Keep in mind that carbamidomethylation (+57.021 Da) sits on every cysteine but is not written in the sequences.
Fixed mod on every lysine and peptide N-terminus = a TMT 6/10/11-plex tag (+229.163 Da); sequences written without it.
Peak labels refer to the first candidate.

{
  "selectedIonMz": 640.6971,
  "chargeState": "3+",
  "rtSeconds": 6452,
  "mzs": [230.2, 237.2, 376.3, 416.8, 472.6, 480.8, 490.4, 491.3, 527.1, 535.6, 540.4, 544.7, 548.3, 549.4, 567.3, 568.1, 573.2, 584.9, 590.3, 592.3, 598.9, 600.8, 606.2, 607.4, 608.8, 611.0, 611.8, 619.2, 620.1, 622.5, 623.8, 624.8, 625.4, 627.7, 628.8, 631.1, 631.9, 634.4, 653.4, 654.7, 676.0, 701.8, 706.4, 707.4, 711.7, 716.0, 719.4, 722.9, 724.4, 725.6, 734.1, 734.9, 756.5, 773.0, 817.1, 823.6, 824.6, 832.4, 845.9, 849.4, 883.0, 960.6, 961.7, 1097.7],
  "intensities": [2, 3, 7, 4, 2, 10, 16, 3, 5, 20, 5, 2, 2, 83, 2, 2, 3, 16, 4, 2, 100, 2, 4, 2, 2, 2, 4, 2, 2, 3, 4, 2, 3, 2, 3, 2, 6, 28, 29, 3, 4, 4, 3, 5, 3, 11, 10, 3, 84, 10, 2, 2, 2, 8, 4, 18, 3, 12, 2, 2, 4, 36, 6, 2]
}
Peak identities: y1+ at 376.3, y2+ at 490.4, y3+ at 653.4, y4+ at 724.4, y5+ at 823.6, y7++ at 544.7, b3+ at 606.2, b4+ at 719.4, b5+ at 832.4, b7+ at 1097.7, b7++ at 549.4, b8++ at 598.9, b9++ at 634.4, b10++ at 716.0, b11++ at 773.0, y6++ or b6++ at 480.8, y6+ or b6+ at 960.6, y2+ M+1 at 491.3, b3+ M+1 at 607.4, y4+ M+1 at 725.6, y5+ M+1 at 824.6
Best match: DFNLLQHVAYNK
Est. probability: 0.99
PTMs: only the fixed ones; Molecular formula: C83[13C]8H140N20[15N]2O23; Calculated mass: 1919.0671 Da; Intensity explained: 75%; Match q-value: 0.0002; Observed mass: 1919.069 Da

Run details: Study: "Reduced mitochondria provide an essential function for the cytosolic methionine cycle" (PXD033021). The material is from Paratrimastix pyriformis. Recorded for this sample: material: cells; tmt channels: differential centrifugation subcellular fractions (LOPIT). Proteolysis: trypsin. For these measurements the instrument was Orbitrap Fusion and fragmentation was done by CID. Fragment tolerance: 0.5 m/z.